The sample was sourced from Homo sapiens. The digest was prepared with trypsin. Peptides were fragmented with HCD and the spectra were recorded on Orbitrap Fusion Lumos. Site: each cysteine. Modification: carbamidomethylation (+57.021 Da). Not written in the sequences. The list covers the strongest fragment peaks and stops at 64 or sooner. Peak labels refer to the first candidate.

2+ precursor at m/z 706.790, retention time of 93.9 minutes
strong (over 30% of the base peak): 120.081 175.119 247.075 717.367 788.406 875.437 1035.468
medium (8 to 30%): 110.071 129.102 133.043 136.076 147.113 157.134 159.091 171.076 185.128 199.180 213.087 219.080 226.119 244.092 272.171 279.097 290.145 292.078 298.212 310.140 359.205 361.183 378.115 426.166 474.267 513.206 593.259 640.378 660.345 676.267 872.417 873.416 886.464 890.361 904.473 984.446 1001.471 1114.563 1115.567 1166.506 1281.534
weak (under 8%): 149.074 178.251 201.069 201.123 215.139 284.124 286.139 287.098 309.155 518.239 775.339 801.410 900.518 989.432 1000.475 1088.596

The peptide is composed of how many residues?
Residues: 12.

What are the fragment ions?
175.119,y1
290.145,y2
361.183,y3
474.267,y4
660.345,y5
717.367,y6
788.406,y7
875.437,y8
1035.468,y9
518.239,y9^2
1166.506,y10
1281.534,y11
247.075,b2
378.115,b3
219.080,a2
157.134,internal LA-CO
185.128,internal LA
292.078,internal MC
133.043,imm(C(cam))
159.091,imm(W)

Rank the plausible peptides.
{"MDMCSAGWLADR": 0.99}

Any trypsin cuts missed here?
Zero.

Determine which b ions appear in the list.
b2 and b3.

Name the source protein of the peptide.
Aggrecan core protein (ACAN, P16112), residues 294 to 305.

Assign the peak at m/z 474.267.
Peak at m/z 474.267, assigned y4: the last 4 residues (LADR), charge 1+.